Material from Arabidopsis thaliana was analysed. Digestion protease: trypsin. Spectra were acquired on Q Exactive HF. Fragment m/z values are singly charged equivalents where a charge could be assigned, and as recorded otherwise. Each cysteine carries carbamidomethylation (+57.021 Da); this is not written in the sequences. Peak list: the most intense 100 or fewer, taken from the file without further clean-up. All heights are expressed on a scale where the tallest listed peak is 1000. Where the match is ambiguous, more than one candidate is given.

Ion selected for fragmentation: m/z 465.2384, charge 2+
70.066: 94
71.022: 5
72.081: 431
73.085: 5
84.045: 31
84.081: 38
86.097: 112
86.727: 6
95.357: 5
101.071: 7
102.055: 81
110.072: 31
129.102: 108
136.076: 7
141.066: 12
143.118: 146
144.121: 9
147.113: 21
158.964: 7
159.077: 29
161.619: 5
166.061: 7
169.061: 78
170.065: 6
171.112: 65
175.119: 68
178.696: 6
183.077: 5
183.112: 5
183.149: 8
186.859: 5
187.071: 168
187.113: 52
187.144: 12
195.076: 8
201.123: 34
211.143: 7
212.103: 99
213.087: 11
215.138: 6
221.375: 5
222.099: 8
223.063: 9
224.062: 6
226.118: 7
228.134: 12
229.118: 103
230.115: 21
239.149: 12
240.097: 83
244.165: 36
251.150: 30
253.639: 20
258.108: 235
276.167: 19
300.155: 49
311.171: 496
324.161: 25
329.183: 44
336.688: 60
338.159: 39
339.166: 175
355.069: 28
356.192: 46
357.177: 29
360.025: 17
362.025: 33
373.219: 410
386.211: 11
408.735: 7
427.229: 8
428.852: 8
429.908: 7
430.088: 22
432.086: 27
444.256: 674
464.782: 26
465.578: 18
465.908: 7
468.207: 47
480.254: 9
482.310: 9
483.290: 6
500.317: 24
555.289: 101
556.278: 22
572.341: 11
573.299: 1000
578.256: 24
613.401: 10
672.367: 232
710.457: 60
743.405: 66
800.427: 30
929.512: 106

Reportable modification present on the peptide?
No modifications to list.

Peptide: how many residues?
9 residues.

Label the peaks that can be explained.
175.119 y1
276.167 y2
373.219 y3
444.256 y4
573.299 y5
672.367 y6
336.688 y6²⁺
743.405 y7
800.427 y8
187.071 b2
258.108 b3
357.177 b4
356.192 y3-NH3
427.229 y4-NH3
555.289 y5-H2O
556.278 y5-NH3
169.061 b2-H2O
240.097 b3-H2O
339.166 b4-H2O
468.207 b5-H2O
102.055 a1
159.077 a2
230.115 a3
329.183 a4
143.118 AV-CO internal
171.112 AV internal
201.123 VE-CO internal
228.134 GAV internal
229.118 VE internal
300.155 AVE internal
70.066 imm(P)
72.081 imm(V)
84.045 imm(E-H2O)
73.085 imm(V) iso1
144.121 AV-CO internal iso1
170.065 b2-H2O iso1

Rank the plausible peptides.
EGAVEAPTR - 99%

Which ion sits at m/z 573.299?
The ion y5 gives the peak at m/z 573.299; it corresponds to the last 5 residues (EAPTR), charge 1+.

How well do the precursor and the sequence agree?
+0.9 ppm, based on a calculated m/z of 465.2380.

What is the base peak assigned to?
m/z: 573.299 | Ion: y5 | Description: the last 5 residues (EAPTR), charge 1+

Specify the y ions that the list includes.
y1, y2, y3, y4, y5, y6, y7 and y8.